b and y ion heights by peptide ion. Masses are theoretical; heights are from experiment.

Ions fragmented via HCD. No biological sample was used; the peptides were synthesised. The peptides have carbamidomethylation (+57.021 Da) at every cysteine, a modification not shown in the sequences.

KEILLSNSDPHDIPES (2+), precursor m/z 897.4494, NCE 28
<pre>
m/z 1462.754, Int. 15 <b13>
m/z 1423.670, Int. 2 <y13>
m/z 1349.670, Int. 9 <b12>
m/z 1310.586, Int. 5 <y12>
m/z 1234.643, Int. 3 <b11>
m/z 1197.502, Int. 8 <y11>
m/z 1110.470, Int. 3 <y10>
m/z 1097.584, Int. 1 <b10>
m/z 1000.531, Int. 57 <b9>
m/z 996.427, Int. 2 <y9>
m/z 909.395, Int. 1 <y8>
m/z 885.504, Int. 2 <b8>
m/z 844.928, Int. 8 <b15++>
m/z 798.472, Int. 2 <b7>
m/z 794.368, Int. 42 <y7>
m/z 780.407, Int. 2 <b14++>
m/z 731.880, Int. 28 <b13++>
m/z 697.315, Int. 2 <y6>
m/z 684.429, Int. 4 <b6>
m/z 675.338, Int. 68 <b12++>
m/z 617.825, Int. 5 <b11++>
m/z 597.397, Int. 21 <b5>
m/z 484.313, Int. 15 <b4>
m/z 445.229, Int. 10 <y4>
m/z 371.229, Int. 16 <b3>
m/z 332.145, Int. 100 <y3>
m/z 258.145, Int. 6 <b2>
m/z 235.092, Int. 3 <y2>
</pre>

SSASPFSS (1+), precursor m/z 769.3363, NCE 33
<pre>
m/z 577.262, Int. 7 <b6>
m/z 524.235, Int. 11 <y5>
m/z 437.203, Int. 100 <y4>
m/z 430.193, Int. 8 <b5>
m/z 340.150, Int. 11 <y3>
m/z 333.140, Int. 16 <b4>
m/z 246.108, Int. 9 <b3>
m/z 193.082, Int. 7 <y2>
m/z 175.071, Int. 9 <b2>
</pre>

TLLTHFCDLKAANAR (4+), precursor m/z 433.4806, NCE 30
<pre>
m/z 1165.578, Int. 6 <y10>
m/z 1018.510, Int. 8 <y9>
m/z 858.479, Int. 6 <y8>
m/z 743.452, Int. 4 <y7>
m/z 702.346, Int. 18 <y12++>
m/z 651.822, Int. 35 <y11++>
m/z 630.368, Int. 18 <y6>
m/z 583.293, Int. 44 <y10++>
m/z 543.956, Int. 5 <y14+++>
m/z 509.759, Int. 12 <y9++>
m/z 506.261, Int. 19 <y13+++>
m/z 502.273, Int. 100 <y5>
m/z 468.566, Int. 25 <y12+++>
m/z 434.884, Int. 34 <y11+++>
m/z 431.236, Int. 31 <y4>
m/z 429.743, Int. 2 <y8++>
m/z 372.230, Int. 38 <y7++>
m/z 360.199, Int. 9 <y3>
m/z 315.688, Int. 18 <y6++>
m/z 246.156, Int. 2 <y2>
m/z 215.139, Int. 19 <b2>
m/z 175.119, Int. 7 <y1>
</pre>

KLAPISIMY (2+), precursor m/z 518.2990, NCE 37
<pre>
m/z 854.517, Int. 9 <b8>
m/z 723.476, Int. 65 <b7>
m/z 610.392, Int. 54 <b6>
m/z 523.360, Int. 14 <b5>
m/z 410.276, Int. 6 <b4>
m/z 313.223, Int. 28 <b3>
m/z 313.122, Int. 40 <y2>
m/z 305.700, Int. 1 <b6++>
m/z 242.186, Int. 5 <b2>
m/z 182.081, Int. 100 <y1>
</pre>

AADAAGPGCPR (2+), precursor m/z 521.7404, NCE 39
<pre>
m/z 971.436, Int. 1 <y10>
m/z 900.399, Int. 17 <y9>
m/z 785.372, Int. 21 <y8>
m/z 714.335, Int. 52 <y7>
m/z 643.298, Int. 100 <y6>
m/z 586.277, Int. 56 <y5>
m/z 489.224, Int. 11 <y4>
m/z 432.202, Int. 4 <y3>
m/z 400.183, Int. 2 <b5>
m/z 329.146, Int. 18 <b4>
m/z 322.153, Int. 5 <y6++>
m/z 293.642, Int. 15 <y5++>
m/z 272.172, Int. 17 <y2>
m/z 258.108, Int. 74 <b3>
m/z 175.119, Int. 6 <y1>
m/z 143.081, Int. 34 <b2>
</pre>

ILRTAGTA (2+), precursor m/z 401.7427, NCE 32
<pre>
m/z 713.430, Int. 27 <b7>
m/z 689.394, Int. 79 <y7>
m/z 612.383, Int. 100 <b6>
m/z 576.310, Int. 57 <y6>
m/z 555.361, Int. 25 <b5>
m/z 484.324, Int. 10 <b4>
m/z 383.277, Int. 14 <b3>
m/z 227.175, Int. 4 <b2>
m/z 191.103, Int. 27 <y2>
</pre>

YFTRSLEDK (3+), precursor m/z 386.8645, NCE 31
<pre>
m/z 848.447, Int. 4 <y7>
m/z 591.298, Int. 8 <y5>
m/z 498.261, Int. 100 <y8++>
m/z 424.727, Int. 73 <y7++>
m/z 391.182, Int. 8 <y3>
m/z 328.164, Int. 4 <b5++>
m/z 262.140, Int. 81 <y2>
m/z 147.113, Int. 62 <y1>
</pre>

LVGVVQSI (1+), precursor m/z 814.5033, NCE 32
<pre>
m/z 596.377, Int. 14 <b6>
m/z 468.318, Int. 30 <b5>
m/z 369.250, Int. 100 <b4>
m/z 347.193, Int. 25 <y3>
m/z 270.181, Int. 73 <b3>
m/z 219.134, Int. 10 <y2>
m/z 213.160, Int. 34 <b2>
m/z 132.102, Int. 11 <y1>
</pre>

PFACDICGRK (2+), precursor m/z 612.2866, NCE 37
<pre>
m/z 1126.513, Int. 48 <y9>
m/z 979.445, Int. 100 <y8>
m/z 908.408, Int. 49 <y7>
m/z 748.377, Int. 31 <y6>
m/z 633.350, Int. 51 <y5>
m/z 591.223, Int. 7 <b5>
m/z 563.760, Int. 11 <y9++>
m/z 539.234, Int. 1 <b9++>
m/z 520.266, Int. 23 <y4>
m/z 490.226, Int. 12 <y8++>
m/z 476.196, Int. 4 <b4>
m/z 454.707, Int. 12 <y7++>
m/z 360.235, Int. 10 <y3>
m/z 316.166, Int. 21 <b3>
m/z 303.214, Int. 2 <y2>
m/z 245.128, Int. 68 <b2>
m/z 147.113, Int. 5 <y1>
</pre>